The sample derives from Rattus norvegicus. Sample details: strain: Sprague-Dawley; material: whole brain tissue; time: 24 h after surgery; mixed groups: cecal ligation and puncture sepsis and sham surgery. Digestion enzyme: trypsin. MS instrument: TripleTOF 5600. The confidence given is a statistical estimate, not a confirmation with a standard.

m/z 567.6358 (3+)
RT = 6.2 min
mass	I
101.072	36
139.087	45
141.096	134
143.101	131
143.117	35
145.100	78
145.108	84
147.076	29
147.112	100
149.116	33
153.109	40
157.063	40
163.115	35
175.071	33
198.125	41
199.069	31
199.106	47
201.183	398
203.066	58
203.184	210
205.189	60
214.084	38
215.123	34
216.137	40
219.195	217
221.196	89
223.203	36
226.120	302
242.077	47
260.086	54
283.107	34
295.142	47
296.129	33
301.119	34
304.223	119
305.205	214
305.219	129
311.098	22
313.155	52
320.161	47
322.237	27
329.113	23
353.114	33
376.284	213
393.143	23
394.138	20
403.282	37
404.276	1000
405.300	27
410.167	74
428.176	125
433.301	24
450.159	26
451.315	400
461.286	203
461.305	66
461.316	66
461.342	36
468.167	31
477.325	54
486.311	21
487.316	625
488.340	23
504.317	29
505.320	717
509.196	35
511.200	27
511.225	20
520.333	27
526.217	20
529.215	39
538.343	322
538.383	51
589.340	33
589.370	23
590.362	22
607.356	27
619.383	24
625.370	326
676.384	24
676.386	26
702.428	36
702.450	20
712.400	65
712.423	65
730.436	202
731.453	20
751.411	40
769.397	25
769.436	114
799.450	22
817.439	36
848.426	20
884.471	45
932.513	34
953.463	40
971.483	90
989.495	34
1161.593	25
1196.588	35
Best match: [+304.2054]-VTPQSDGSSSK[+304.2054] (prob. 99%)
Modified residues: an iTRAQ 8-plex tag on the N-terminus and an iTRAQ 8-plex tag on K11 | Formula: C57[13C]14H121N19[15N]2O26 | Monoisotopic mass: 1699.9202 Da | Error: -20.3 ppm | Intensity explained: 53% | Bonds covered: 9 of 10 | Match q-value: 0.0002 | From protein: Heat shock 70 kDa protein 4 (Hspa4, O88600) | Position in protein: 467-477 | Species: Rattus norvegicus | Order taken from the database: P3-Q4
Annotated peaks: 147.08 SS-CO internal, 175.07 SS internal, 199.11 TP internal, 203.07 SD internal, 242.08 SDG-H2O internal, 260.09 SDG internal, 376.28 a1, 404.28 b1, 428.18 PQSD internal, 433.30 y1-H2O, 451.32 y1, 477.33 a2, 487.32 b2-H2O, 505.32 b2, 520.33 y2-H2O, 538.34 y2, 607.36 y3-H2O, 625.37 y3, 712.42 y4, 730.44 b4, 751.41 y5-H2O, 769.44 y5, 799.45 b5-H2O, 884.47 y6, 932.51 b6, 953.46 y7-H2O, 971.48 y7, 989.50 b7, 1196.59 y9